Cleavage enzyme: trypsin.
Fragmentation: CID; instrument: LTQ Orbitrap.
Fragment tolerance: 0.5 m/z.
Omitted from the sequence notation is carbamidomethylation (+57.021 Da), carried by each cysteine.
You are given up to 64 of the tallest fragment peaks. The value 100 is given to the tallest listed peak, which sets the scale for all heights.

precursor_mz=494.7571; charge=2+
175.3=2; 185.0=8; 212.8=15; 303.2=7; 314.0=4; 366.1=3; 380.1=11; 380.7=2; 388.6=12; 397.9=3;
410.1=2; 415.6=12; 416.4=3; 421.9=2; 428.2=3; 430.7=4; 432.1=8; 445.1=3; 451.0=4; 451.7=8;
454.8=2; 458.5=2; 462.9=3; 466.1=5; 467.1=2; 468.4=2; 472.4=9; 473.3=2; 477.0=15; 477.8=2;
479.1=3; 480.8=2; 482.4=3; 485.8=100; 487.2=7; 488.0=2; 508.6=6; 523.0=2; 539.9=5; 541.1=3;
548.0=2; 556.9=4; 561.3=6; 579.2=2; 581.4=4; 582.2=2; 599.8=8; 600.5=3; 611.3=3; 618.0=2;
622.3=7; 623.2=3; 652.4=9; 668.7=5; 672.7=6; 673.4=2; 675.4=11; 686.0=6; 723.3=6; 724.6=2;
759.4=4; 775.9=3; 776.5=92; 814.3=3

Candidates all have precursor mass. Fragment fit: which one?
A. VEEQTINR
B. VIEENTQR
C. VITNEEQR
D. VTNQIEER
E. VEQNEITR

VITNEEQR, choice C.

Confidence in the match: confident, 99%
Annotated peaks: 303.2 = y2, 432.1 = y3, 561.3 = y4, 675.4 = y5, 776.5 = y6, 388.6 = y6^2, 428.2 = b4, 814.3 = b7, 759.4 = y6-17, 185.0 = a2, 485.8 = precursor-18^2